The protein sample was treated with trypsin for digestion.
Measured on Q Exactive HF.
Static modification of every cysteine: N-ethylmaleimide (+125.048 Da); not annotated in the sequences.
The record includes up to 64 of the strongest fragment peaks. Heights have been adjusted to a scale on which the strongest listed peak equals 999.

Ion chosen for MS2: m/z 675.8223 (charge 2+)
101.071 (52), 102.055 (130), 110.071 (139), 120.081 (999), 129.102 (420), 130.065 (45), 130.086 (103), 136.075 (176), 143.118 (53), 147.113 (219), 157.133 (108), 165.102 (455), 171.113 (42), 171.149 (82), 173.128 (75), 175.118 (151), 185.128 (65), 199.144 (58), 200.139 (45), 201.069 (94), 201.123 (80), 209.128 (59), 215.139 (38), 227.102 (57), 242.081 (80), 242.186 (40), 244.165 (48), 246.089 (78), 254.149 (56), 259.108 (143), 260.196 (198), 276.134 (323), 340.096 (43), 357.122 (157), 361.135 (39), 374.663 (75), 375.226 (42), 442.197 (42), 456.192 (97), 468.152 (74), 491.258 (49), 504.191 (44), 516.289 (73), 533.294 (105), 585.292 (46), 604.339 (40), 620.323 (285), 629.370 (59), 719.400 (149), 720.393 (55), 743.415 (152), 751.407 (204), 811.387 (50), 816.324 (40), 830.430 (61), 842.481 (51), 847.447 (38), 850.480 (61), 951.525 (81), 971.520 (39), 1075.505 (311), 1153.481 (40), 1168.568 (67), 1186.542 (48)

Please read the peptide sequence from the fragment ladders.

With m/z 675.8223 and charge 2+, the precursor has a neutral mass of 1349.630 Da.

y-ion ladder, read starting at the C-terminus, from H2O plus a proton (19.018):
y1 147.113: +128.095 = K
y2 260.196: +113.083 = L/I
y3 375.226: +115.030 = D
y5 533.294: +158.068 = possibly A + S, or G + T (order not shown)
y6 620.323: +87.029 = S
y7 719.400: +99.077 = V
y8 847.447: +128.047 = Q
y9 1075.505: +228.058 = C(+125.05)
Going from the last y ion to the whole peptide (MH+): 275.13 = possibly F + Q, or K + M(+15.99) (order not shown)

The b ladder begins at 1.007 (a proton) and is read from the N-terminus:
b2 276.134: +275.127 = possibly F + Q, or K + M(+15.99) (order not shown)
b3 504.191: +228.057 = C(+125.05)

Reading, N- to C-terminus: [275.127]CQVS[158.068]DLK (unresolved stretches are given as masses). Mass does not tell L from I, so L stands for either.

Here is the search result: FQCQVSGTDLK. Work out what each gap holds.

275.127: FQ, 275.127 by calculation
158.068: GT, 158.069 by calculation
The peptide's calculated mass is 1349.629 Da.

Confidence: almost certain
Peak annotations: 101.07 imm(Q); 120.08 imm(F); 129.10 y1-H2O; 130.09 y1-NH3; 147.11 y1; 259.11 b2-NH3; 260.20 y2; 276.13 b2; 357.12 int(QC); 361.14 int(SGTD); 375.23 y3; 456.19 int(CQV); 504.19 b3; 533.29 y5; 620.32 y6; 719.40 y7; 830.43 y8-NH3; 847.45 y8; 1075.51 y9
Likely interfering peptide: IKNNDPELEEVNLNNIR (3+), giving 175.12 y1; 242.19 b2; 516.29 y4; 629.37 y5; 743.42 y6; 842.48 y7; 971.52 y8